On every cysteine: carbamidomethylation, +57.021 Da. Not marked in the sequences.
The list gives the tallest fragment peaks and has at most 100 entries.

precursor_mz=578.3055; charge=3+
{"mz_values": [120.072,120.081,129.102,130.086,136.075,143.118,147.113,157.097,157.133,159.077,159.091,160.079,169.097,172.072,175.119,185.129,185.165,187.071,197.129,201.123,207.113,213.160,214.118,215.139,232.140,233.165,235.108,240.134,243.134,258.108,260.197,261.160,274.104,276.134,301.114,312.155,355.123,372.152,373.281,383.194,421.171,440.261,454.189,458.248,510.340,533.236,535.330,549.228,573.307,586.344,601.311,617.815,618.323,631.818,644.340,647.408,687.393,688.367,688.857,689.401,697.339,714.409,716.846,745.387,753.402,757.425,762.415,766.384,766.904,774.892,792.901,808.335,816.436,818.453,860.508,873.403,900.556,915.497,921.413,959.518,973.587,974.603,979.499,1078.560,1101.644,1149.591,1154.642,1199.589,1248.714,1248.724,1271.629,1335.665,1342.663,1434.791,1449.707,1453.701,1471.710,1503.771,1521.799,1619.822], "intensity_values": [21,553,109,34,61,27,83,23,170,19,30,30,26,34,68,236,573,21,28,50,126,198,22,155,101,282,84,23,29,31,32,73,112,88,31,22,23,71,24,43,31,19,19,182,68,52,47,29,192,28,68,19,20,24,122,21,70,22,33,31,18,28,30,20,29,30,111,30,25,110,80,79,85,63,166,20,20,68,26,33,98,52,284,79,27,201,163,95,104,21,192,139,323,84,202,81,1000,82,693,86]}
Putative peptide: LAVNGEAVYETKPWR
Est. probability: 99%
Modified residues: none | Chemical formula: C79H121N21O23 | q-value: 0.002 | Precursor neutral mass: 1731.895 Da | Cleavage: one end was not made by the enzyme
Marked peaks: immonium Y (136.075), a2 (157.133), immonium W (159.091), y1 (175.119), b2 (185.129), internal GEA (258.108), internal NGE (301.114), internal NGEA (372.152), y3 (458.248), y4 (586.344), y5 (687.393), y12-17(2+) (716.846), y13-17(2+) (766.384), y13(2+) (774.892), y6 (816.436), y7 (979.499), y8 (1078.560), y9 (1149.591), y11 (1335.665), y12 (1449.707), y14 (1619.822)

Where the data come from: The sample comes from Nematostella vectensis. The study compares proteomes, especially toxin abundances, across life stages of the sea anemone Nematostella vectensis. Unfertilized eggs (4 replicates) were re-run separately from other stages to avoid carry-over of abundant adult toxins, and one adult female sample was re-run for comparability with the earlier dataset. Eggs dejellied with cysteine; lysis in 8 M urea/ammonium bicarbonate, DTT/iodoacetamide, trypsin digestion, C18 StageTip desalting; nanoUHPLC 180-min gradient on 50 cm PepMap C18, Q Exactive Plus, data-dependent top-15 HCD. Digestion: trypsin. Note that fragments of known charge are reported as if singly charged.